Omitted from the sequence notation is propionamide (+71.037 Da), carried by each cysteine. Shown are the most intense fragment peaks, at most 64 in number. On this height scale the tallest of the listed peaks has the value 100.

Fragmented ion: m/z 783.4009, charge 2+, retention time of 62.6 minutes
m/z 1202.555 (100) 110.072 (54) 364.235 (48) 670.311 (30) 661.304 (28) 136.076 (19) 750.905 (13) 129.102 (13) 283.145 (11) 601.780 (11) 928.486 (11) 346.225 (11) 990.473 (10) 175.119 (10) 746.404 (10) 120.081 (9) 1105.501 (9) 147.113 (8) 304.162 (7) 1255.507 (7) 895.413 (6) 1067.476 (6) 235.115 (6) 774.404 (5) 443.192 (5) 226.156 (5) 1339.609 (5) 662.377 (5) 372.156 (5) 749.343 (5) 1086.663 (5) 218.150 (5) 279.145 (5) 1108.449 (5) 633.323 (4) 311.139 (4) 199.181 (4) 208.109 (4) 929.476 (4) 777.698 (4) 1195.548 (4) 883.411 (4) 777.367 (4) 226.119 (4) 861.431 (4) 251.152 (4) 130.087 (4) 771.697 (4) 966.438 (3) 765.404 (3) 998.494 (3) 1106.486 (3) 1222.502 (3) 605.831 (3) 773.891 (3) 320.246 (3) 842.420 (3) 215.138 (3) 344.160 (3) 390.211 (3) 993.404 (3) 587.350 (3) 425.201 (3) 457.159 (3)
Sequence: LIHPDEDISLEER, very high
Modifications: none
Precursor mass error: +8.9 ppm
Explained intensity: 59%
Bonds covered: 9 of 12
Protein match: BUB3-interacting and GLEBS motif-containing protein ZNF207 (ZNF207, O43670)
Residues: 363-375
Residues whose order the peaks leave open: S9-E11
Matched peaks: 110.072 (imm. H) | 175.119 (y1) | 199.181 (a2) | 251.152 (int(IH)) | 304.162 (y2) | 346.225 (b3-H2O) | 364.235 (b3) | 457.159 (int(PDED)) | 601.780 (y10²⁺) | 633.323 (y5) | 661.304 (y11-H2O²⁺) | 670.311 (y11²⁺) | 746.404 (y6) | 861.431 (y7) | 990.473 (y8) | 1105.501 (y9) | 1202.555 (y10) | 1339.609 (y11)

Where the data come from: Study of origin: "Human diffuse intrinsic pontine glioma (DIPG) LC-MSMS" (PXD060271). Sample organism: Homo sapiens. The digest was prepared with trypsin. Instrument used: Q Exactive HF. Fragmentation used: HCD.